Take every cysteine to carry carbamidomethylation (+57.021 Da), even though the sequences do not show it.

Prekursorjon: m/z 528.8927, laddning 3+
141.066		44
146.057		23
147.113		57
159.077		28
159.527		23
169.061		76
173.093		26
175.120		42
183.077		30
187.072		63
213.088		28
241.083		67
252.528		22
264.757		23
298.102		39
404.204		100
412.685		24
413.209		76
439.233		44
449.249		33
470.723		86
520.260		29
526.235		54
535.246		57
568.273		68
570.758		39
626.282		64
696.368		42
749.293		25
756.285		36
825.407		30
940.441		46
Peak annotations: 404.204 [y6-H2O++], 470.723 [y7++], 413.209 [y6++], 169.061 [b2-H2O], 568.273 [y4], 626.282 [y10-H2O++], 187.072 [b2], 535.246 [y8++], 526.235 [y8-H2O++], 940.441 [y7], 439.233 [y3], 175.120 [y1], 696.368 [y5], 570.758 [y9++], 298.102 [b3-H2O], 825.407 [y6], 159.077 [a2]
ID: EGEEAEDEKETYR 99%
Error: -1.5 ppm; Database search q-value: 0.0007

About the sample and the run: Organism(s): Mus musculus. The sample: genotype: wild type; material: platelet releasate; treatment: thrombin 0.5 U/ml; time: 5 min; sex: male. Digestion enzyme: trypsin. Setup: Q Exactive HF, HCD.